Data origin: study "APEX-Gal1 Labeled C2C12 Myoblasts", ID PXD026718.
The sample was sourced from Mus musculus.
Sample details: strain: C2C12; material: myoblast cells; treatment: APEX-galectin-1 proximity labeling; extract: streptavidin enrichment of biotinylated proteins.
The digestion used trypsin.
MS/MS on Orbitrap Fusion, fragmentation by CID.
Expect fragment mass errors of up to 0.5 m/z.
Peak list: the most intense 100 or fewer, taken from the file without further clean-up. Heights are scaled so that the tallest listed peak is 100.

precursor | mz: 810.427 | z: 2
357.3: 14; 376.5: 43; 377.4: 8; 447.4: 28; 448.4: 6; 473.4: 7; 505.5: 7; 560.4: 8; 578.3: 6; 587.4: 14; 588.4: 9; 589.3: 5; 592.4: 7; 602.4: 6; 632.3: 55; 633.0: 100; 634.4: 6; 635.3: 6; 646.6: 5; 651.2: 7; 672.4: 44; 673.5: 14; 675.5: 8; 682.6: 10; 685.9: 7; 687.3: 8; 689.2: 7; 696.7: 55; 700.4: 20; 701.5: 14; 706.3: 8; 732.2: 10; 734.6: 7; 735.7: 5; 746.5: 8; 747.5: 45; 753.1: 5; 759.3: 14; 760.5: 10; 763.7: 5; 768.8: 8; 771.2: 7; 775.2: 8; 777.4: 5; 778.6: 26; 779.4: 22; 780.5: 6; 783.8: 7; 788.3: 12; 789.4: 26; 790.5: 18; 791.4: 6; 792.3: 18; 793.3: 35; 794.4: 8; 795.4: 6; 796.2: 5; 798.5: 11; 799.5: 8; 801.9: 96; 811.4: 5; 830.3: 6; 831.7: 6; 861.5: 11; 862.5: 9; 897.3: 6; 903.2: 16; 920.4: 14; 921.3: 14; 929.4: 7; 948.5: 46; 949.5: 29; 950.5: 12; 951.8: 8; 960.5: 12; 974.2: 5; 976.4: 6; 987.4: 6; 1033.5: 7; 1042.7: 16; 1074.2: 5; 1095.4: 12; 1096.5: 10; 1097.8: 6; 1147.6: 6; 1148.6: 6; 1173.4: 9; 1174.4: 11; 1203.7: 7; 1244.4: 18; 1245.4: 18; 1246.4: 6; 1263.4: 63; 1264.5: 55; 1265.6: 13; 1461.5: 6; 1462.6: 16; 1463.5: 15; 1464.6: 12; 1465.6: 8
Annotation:
376.5 y1 +K[TMT6plex]
447.4 y2 +A
560.4 y3 +I
675.5 y4 +D
861.5 y6 +AD
948.5 y7 +S
1095.4 y8 +F
1263.4 y10 +PA
632.3 y10++
696.7 y11++ +Q
753.1 y12++ +I
357.3 b3 +DIQ
672.4 b6 +PAF
759.3 b7 +S
830.3 b8 +A
1173.4 b11 +DDI
1244.4 b12 +A
1148.6 y9-H2O
377.4 y1 iso1
448.4 y2 iso1
673.5 b6 iso1
949.5 y7 iso1
1096.5 y8 iso1
1245.4 b12 iso1
1264.5 y10 iso1
Best hit: DIQPAFSADDIAK[TMT6plex] (0.99)
Protein: DNA replication licensing factor MCM3 (Mcm3, P25206); Location: 271-283; Species: Mus musculus; Observed mass: 1618.839 Da; Order taken from the database: P4-A5